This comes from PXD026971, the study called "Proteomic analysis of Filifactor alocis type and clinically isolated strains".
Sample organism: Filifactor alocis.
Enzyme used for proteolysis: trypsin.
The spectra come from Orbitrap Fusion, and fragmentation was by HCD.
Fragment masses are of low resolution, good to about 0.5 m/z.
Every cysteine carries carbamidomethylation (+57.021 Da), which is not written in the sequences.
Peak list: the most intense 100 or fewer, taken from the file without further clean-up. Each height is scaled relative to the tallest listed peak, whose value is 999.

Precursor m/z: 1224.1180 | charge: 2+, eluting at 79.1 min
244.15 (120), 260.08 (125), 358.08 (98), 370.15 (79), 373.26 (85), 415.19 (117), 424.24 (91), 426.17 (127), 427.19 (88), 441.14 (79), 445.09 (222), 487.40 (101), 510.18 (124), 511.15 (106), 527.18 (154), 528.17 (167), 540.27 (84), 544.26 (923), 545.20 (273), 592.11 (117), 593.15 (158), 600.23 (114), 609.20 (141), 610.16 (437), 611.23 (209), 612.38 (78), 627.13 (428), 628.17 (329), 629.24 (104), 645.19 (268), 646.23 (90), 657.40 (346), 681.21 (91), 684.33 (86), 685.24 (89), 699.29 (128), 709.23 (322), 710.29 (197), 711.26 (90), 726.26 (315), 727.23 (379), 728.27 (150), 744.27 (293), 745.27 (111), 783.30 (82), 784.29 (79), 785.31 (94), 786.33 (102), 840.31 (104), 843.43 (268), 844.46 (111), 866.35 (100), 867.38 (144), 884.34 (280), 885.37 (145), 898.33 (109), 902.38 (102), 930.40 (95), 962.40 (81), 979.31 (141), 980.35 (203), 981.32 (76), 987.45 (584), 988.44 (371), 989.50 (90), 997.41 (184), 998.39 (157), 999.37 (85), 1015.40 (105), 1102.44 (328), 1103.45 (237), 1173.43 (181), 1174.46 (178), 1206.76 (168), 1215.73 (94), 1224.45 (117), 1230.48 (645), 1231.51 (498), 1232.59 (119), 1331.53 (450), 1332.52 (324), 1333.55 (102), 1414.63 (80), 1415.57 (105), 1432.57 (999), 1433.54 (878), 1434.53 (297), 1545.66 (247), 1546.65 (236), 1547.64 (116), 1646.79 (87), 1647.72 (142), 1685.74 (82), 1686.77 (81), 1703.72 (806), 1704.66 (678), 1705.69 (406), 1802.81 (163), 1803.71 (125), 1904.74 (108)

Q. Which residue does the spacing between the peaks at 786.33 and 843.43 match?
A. A residue mass of 57.02, that of glycine (G), matches the observed gap of 57.10.

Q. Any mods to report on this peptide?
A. No modification to report.

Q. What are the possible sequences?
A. VSNNETVGTITTGADGSGEIGNLLK
Probability correct: 0.99
Could also be: nothing close

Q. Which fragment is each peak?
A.
ion	m/z
y2	260.08
y3	373.26
b4	415.19
y4	487.40
b5-NH3 or y5-NH3	527.18
y5 or b5	544.26
b6-H2O	627.13
b6	645.19
b6 13C	646.23
y6	657.40
b7-H2O	726.26
b7-NH3	727.23
b7-NH3 13C	728.27
b7	744.27
b7 13C	745.27
b8-H2O	783.30
y7	786.33
y8	843.43
y8 13C	844.46
b9-H2O	884.34
b9	902.38
y9	930.40
y10	987.45
y10 13C	988.44
b10-H2O	997.41
b10	1015.40
y11	1102.44
y11 13C	1103.45
y12	1173.43
y13	1230.48
y13 13C	1231.51
y14	1331.53
y14 13C	1332.52
y15-H2O	1414.63
y15-NH3	1415.57
y15	1432.57
y15 13C	1433.54
y16	1545.66
y16 13C	1546.65
y17	1646.79
y18-H2O	1685.74
y18-H2O 13C	1686.77
y18	1703.72
y18 13C	1704.66
y19	1802.81
y19 13C	1803.71

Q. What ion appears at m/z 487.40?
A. m/z 487.40, ion y4, the last 4 residues (NLLK), charge 1+.

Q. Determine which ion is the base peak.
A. The m/z 1432.57 peak is y15, meaning the last 15 residues (TTGADGSGEIGNLLK), charge 1+.

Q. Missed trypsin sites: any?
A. Zero missed sites.